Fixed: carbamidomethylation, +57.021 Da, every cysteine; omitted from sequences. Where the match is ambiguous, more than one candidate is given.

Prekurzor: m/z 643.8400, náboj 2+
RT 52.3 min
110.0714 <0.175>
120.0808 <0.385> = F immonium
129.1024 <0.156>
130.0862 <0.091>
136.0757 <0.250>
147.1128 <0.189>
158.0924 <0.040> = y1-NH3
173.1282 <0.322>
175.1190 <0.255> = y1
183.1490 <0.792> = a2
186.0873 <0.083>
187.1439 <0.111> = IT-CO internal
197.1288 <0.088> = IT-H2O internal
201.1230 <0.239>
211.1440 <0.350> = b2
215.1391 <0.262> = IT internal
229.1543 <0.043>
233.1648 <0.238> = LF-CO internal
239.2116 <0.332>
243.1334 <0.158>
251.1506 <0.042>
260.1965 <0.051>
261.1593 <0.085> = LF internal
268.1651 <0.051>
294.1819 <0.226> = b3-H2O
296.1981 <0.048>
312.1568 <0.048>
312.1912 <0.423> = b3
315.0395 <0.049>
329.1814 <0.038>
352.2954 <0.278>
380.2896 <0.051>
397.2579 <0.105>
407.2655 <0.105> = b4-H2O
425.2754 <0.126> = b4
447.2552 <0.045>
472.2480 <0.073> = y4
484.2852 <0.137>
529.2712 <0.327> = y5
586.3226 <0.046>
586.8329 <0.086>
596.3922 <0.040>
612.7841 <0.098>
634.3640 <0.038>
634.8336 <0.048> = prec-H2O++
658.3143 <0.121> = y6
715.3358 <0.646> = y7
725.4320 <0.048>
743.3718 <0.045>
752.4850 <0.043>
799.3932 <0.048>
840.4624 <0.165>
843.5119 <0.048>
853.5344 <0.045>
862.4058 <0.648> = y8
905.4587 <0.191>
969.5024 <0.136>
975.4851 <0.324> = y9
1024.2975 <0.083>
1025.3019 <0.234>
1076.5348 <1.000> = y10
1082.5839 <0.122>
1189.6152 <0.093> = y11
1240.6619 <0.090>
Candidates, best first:
  PITLFGEGPAER | almost certain
Mods: none | Calculated mass: 1285.6667 Da | Mass error: -0.9 ppm | From protein: U4/U6 small nuclear ribonucleoprotein Prp4 (PRPF4, O43172) | Protein positions: 118-129 | Order not shown by the fragments: P9-E11

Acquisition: The sample material stems from Homo sapiens. Fragmentation used: HCD.